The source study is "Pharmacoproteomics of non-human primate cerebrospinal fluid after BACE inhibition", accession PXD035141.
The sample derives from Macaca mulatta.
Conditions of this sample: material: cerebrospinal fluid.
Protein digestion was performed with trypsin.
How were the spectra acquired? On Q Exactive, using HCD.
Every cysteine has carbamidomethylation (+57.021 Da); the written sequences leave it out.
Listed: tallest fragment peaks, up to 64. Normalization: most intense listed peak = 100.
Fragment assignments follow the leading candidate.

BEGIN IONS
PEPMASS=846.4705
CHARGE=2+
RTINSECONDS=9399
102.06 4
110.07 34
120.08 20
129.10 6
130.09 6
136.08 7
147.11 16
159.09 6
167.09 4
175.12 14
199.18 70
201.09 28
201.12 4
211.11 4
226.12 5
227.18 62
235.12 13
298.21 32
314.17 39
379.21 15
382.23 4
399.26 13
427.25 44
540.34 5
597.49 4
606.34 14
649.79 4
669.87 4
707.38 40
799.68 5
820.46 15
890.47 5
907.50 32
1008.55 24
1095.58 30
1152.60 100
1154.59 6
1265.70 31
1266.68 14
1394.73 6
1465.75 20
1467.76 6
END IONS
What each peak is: 175.12 [y1], 379.21 [y3], 606.34 [y5], 707.38 [y6], 820.46 [y7], 907.50 [y8], 1008.55 [y9], 1095.58 [y10], 1152.60 [y11], 1265.70 [y12], 1394.73 [y13], 1465.75 [y14], 227.18 [b2], 298.21 [b3], 427.25 [b4], 540.34 [b5], 890.47 [y8-NH3], 199.18 [a2], 399.26 [a4], 201.09 [internal-AE], 201.12 [internal-SI], 314.17 [internal-IAE], 102.06 [imm E], 120.08 [imm F]
Proposed sequence: LIAELGSTSITNLGFR
Assignment confidence: 99%
Mods: none
Formula: C75H126N20O24
Calculated mass: 1690.9254 Da
Precursor error: +0.6 ppm
Matched intensity: 82%
Backbone bonds with an ion: 12 of 15
Stretches of unproven order: N12-L13, G14-F15